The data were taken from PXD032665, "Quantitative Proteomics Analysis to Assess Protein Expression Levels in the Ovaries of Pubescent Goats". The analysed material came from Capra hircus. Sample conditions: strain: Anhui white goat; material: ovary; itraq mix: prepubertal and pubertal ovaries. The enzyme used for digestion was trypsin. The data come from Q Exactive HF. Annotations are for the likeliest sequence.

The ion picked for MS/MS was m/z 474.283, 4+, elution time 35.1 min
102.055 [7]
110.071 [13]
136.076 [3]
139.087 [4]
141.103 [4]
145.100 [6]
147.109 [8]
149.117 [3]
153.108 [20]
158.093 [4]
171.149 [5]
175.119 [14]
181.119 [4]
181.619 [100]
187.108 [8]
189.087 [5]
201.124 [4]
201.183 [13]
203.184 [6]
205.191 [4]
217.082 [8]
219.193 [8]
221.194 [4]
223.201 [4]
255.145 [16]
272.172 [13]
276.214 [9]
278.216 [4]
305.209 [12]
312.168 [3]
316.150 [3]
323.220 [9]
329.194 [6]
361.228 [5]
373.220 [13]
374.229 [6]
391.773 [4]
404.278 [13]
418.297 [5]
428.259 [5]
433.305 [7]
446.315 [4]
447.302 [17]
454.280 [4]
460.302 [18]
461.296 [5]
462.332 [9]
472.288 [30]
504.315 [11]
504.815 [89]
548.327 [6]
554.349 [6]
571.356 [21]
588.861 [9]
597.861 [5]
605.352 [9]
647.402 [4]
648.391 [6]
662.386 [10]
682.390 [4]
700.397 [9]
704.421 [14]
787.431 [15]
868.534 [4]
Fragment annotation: y1 +R = 175.119 | y2 +P = 272.172 | y3 +T = 373.220 | y4 +V = 472.288 | y5 +V = 571.356 | y6 +E = 700.397 | y7 +S = 787.431 | b1 +[iTRAQ8plex]-V = 404.278 | b3^2 +K[iTRAQ8plex]D[Carbamidomethyl] = 504.815 | b4^2 +V = 554.349 | b5^2 +S = 597.861 | b6^2 +E = 662.386 | y1-17 = 158.093 | y2-17 = 255.145 | y4-18 = 454.280 | y6-18 = 682.390 | b5-18^2 = 588.861 | VSE internal = 316.150 | K[iTRAQ8plex]D[Carbamidomethyl]V internal = 704.421 | Imm-E = 102.055 | intact tag = 305.209
Hits: {"[iTRAQ8plex]-VK[iTRAQ8plex]D[Carbamidomethyl]VSEVVTPR": 0.70}